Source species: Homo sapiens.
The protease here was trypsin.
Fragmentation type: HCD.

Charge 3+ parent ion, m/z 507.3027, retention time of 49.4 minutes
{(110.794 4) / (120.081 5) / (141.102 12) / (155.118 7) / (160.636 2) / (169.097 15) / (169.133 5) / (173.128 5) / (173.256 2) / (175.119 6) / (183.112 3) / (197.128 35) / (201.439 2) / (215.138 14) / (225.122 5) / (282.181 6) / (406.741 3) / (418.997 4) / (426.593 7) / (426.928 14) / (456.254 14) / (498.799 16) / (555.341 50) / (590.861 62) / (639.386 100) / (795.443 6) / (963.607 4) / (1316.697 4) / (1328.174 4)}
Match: [Acetyl]-SLPALALSLRPSPR
Certainty: almost certain, 99%
PTMs: acetylation on the N-terminus
Calculated monoisotopic mass: 1518.8882 Da
Error: -1.3 ppm
Matched intensity: 76%
Cleavages seen: 7 of 13
Organism: Homo sapiens
Neutral mass: 1518.886 Da
Fragment assignments:
* 141.102 = internal PA-CO
* 169.097 = internal PA
* 175.119 = y1
* 215.138 = a2
* 225.122 = b2-H2O
* 282.181 = internal LPA
* 406.741 = y7²⁺
* 426.593 = y12³⁺
* 456.254 = y4
* 498.799 = y9²⁺
* 555.341 = y10²⁺
* 590.861 = y11²⁺
* 639.386 = y12²⁺
* 795.443 = y7-NH3